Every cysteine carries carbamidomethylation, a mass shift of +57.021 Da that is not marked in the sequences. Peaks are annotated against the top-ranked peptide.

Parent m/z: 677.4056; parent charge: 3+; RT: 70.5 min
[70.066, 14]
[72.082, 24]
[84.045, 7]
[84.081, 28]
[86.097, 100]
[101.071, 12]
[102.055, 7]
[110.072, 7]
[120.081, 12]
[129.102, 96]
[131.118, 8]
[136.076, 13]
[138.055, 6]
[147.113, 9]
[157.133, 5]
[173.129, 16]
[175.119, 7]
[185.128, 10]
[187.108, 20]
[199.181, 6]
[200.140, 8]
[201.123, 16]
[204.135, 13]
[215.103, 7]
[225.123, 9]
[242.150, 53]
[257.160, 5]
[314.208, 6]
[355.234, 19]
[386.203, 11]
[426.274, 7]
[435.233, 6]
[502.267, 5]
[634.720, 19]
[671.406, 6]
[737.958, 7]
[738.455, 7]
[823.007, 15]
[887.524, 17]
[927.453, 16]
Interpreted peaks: y1 147.113 | y2 204.135 | y13^2 737.958 | y15^2 823.007 | y16^2 887.524 | y17^3 634.720 | b3 257.160 | b4 386.203 | y1-H2O 129.102 | y2-NH3 187.108 | b3-H2O^2 120.081 | a2 101.071 | parent-H2O^3 671.406 | int ALG 242.150 | E-H2O immonium 84.045 | K-NH3 immonium 84.081 | L/I immonium 86.097 | E immonium 102.055 | y13^2+i 738.455
Leading candidate: GAKEGIILFKEKAKEALGK, 90%
Chemical formula: C93H160N24O26
Monoisotopic mass: 2029.1936 Da
Precursor error: +0.7 ppm
Neutral mass: 2029.195 Da

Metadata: The specimen is from Homo sapiens. Enzyme used for proteolysis: trypsin. Fragmentation method: HCD.